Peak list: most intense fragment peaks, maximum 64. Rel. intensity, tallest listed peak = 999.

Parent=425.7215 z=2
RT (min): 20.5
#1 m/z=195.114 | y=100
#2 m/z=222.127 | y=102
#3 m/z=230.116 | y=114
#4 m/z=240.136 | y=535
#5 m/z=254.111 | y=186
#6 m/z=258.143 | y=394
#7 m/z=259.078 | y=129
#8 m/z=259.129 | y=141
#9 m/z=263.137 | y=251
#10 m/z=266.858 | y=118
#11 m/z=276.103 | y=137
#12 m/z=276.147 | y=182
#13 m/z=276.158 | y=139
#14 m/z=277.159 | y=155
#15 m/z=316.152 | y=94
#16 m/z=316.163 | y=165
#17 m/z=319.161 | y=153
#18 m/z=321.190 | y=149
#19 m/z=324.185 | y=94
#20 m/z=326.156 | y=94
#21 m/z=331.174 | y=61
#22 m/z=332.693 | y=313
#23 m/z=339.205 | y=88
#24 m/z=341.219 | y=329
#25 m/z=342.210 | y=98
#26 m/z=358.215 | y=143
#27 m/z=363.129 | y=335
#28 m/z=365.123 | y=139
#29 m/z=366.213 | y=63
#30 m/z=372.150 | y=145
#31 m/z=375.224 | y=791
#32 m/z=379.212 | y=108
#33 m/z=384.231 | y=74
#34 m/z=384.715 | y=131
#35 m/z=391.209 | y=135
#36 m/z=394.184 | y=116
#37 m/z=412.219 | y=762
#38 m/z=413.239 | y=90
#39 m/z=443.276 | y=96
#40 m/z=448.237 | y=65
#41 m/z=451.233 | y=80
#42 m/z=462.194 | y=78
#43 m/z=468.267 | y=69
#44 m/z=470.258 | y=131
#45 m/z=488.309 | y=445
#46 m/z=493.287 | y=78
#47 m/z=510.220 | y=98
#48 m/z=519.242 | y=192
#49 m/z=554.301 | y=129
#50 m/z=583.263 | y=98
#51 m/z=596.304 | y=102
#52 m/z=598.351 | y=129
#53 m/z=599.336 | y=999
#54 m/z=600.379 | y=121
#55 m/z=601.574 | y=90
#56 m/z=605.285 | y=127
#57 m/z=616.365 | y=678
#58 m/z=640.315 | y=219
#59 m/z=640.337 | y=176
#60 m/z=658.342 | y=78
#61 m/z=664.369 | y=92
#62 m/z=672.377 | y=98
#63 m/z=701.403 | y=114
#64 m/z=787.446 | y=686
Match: SM(ox)QIVEK (confident, 98%)
Molecular formula: C35H63N9O13S | Calculated mass: 849.4266 Da | Precursor mass error: +2.2 ppm | Share of listed intensity explained: 42% | Cleavages seen: 4 of 6 | Precursor neutral mass: 849.428 Da
Identified fragments:
276.16,y(2) +EK
375.22,y(3) +V
488.31,y(4) +I
616.37,y(5) +Q
363.13,b(3) +SM(ox)Q
258.14,y(2)-H2O
259.13,y(2)-NH3
598.35,y(5)-H2O
599.34,y(5)-NH3
412.22,b(4)-CH4SO
341.22,QIV internal
470.26,QIVE internal

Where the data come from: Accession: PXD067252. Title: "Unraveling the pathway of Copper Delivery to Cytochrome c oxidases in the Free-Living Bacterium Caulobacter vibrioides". Material from Caulobacter vibrioides NA1000 was analysed. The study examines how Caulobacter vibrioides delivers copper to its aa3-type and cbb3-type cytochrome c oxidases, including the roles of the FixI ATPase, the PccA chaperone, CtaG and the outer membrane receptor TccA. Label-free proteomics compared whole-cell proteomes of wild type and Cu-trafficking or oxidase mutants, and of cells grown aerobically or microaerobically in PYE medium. The sample: strain: NA1000; material: whole cells. The protease here was trypsin. Tandem mass spectra were obtained on timsTOF Pro.